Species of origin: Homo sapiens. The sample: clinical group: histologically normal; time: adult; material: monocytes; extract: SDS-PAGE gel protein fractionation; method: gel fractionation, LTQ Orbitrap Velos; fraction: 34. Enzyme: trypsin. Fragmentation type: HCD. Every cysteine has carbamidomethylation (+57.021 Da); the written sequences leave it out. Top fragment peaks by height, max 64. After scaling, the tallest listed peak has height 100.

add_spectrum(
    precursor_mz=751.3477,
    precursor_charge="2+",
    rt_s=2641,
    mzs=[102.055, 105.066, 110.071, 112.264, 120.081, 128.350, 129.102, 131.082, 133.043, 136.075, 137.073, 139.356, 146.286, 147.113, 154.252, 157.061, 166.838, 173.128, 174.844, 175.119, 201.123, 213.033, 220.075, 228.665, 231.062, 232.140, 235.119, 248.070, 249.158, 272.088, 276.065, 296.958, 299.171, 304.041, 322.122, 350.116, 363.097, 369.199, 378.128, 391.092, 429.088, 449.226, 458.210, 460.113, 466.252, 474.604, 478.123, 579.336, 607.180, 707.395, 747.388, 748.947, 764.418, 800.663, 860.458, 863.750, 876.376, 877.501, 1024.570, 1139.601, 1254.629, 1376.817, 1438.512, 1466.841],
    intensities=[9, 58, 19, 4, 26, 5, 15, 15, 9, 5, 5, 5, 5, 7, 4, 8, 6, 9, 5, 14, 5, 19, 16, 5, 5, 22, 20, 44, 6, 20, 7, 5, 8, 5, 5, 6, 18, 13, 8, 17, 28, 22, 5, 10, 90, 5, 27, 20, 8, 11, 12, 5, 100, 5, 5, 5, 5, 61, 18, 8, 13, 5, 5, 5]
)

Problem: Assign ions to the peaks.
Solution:
- y1 +R, 175.12
- y2 +G, 232.14
- y3 +H, 369.20
- y4 +P, 466.25
- y5 +L, 579.34
- y6 +Q, 707.40
- y7 +G, 764.42
- y8 +L, 877.50
- y9 +F, 1024.57
- y10 +D, 1139.60
- y11 +D, 1254.63
- b2 +SC, 248.07
- b3 +D, 363.10
- b4 +D, 478.12
- y4-NH3, 449.23
- y7-NH3, 747.39
- b4-H2O, 460.11
- b5-H2O, 607.18
- a2, 220.08
- internal DD, 231.06
- internal PH, 235.12
- internal CD, 276.07
- internal LGQ, 299.17
- internal DDF, 378.13
- internal CDD, 391.09
- imm. H, 110.07
- imm. F, 120.08
- imm. C(cam), 133.04

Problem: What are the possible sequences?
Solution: SCDDFLGQLPHGR
Confidence in the match: secure
Lower-ranked matches: none close

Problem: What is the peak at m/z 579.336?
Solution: m/z: 579.336 | Ion: y5 | Description: the last 5 residues (LPHGR), charge 1+

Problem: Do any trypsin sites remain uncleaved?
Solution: It has none.

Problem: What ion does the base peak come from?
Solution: m/z 764.418 corresponds to y7, i.e. the last 7 residues (GQLPHGR), charge 1+.

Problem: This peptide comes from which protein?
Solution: Complement receptor type 1 (CR1, P17927), residues 1257 to 1269.